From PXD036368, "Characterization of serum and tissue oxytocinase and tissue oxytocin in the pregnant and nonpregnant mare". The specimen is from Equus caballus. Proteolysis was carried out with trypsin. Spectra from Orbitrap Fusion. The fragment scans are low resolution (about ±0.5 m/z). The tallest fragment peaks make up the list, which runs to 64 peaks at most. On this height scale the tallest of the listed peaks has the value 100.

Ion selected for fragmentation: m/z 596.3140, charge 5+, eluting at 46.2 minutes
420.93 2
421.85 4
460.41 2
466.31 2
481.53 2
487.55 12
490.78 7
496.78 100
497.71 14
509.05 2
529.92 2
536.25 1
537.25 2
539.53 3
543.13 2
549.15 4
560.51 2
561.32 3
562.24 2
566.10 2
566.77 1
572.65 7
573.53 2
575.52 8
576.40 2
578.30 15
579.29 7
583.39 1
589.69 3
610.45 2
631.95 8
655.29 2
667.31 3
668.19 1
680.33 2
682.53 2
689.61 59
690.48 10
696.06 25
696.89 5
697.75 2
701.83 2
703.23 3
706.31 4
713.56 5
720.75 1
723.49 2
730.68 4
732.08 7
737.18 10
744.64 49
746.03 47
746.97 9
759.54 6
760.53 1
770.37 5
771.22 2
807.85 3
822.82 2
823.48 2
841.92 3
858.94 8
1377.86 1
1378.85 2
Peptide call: VGDALTLAVGHLDDLPGALS(fo)NLSDLHAHK
Confidence in the match: 0.20
Other candidates: VGDALTLAVGHLDDLPGALSNLS(fo)DLHAHK - 0.10
The doubt is over which residue is modified.
Neutral mass: 2976.534 Da
Fragment assignments under the best match:
y14+++	496.78
b14++	689.61
y14++	744.64
b15++	746.03
y13++	696.06
b15-H2O++	737.18
y10++	575.52
y12++	667.31